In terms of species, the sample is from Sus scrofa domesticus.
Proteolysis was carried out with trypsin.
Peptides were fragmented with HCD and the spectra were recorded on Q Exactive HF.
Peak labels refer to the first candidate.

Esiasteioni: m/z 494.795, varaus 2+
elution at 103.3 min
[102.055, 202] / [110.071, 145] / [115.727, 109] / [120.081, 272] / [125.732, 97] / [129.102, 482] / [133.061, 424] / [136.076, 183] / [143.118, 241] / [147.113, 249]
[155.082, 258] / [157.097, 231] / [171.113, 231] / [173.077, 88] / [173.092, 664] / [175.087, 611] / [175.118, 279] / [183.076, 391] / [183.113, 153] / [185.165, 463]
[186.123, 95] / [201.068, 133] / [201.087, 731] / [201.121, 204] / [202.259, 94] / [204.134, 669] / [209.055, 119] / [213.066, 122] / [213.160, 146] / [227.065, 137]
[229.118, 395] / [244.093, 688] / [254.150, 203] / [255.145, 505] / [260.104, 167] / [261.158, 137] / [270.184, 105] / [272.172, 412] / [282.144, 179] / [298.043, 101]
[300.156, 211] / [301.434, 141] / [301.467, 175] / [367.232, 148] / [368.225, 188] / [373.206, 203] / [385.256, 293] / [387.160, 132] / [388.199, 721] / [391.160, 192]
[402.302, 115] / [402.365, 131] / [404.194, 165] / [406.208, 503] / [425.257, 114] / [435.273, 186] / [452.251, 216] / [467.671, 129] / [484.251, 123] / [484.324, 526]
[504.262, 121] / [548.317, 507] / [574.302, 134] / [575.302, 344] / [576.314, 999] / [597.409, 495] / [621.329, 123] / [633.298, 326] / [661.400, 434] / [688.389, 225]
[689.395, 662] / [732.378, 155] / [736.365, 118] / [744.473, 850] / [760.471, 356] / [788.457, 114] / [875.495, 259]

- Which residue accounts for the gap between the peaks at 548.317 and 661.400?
  That is a gap of 113.083, so it matches leucine or isoleucine (L/I) (residue mass 113.084).

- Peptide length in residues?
  Length: 8 residues.

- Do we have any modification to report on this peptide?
  No, none.

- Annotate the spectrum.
    175.12 y1 +R
  272.17 y2 +P
  385.26 y3 +L
  548.32 y4 +Y
  661.40 y5 +L
  760.47 y6 +V
  875.50 y7 +D
  229.12 b2 +ID
  255.15 y2-NH3
  368.23 y3-NH3
  201.12 a2
  136.08 immonium Y

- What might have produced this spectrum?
  IDVLYLPR
ID confidence: 0.99
Alternative assignments: none
Likely also present: DQFLVIPR (2+, m/z 494.29): b2 244.09, b3 391.16, y4 484.32, y5 597.41, y6 744.47